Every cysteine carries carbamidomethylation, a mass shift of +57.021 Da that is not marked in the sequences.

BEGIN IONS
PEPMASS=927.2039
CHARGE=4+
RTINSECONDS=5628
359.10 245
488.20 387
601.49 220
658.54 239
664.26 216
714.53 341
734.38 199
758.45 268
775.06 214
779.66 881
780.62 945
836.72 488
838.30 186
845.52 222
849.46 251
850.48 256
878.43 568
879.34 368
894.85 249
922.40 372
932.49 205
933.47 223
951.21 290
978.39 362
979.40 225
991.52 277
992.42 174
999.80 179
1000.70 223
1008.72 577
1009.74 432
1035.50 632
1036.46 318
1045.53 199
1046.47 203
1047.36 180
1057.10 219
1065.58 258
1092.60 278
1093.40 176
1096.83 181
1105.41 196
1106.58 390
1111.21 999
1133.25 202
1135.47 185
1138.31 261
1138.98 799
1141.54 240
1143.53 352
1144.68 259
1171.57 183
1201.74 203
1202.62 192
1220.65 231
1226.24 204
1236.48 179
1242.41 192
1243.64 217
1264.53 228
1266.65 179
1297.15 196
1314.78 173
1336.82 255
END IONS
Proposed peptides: {"KIEFEQFLPMMQAISNNKDQATYEDFVEGLR[Methyl]": 0.50, "KIEFEQFLPMMQAISNNKDQATYEDFVE[Methyl]GLR": 0.40}
Precursor neutral mass: 3704.786 Da
Assigned peaks (best match): [(359.10, "y3"), (488.20, "y4"), (734.38, "y6"), (849.46, "y7"), (922.40, "b7"), (978.39, "y8"), (979.40, "y8 13C"), (991.52, "y17-H2O++ or b25+++"), (1000.70, "y17++"), (1035.50, "b8"), (1036.46, "b8 13C"), (1057.10, "y18++"), (1092.60, "y19++"), (1133.25, "b19++"), (1141.54, "y9"), (1242.41, "y10")]

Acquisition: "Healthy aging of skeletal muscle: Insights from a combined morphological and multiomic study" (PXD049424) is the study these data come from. Taxon: Homo sapiens. Enzyme used for proteolysis: trypsin. Run on Orbitrap Fusion Lumos, fragmented with HCD. Fragment masses are of low resolution, good to about 0.5 m/z.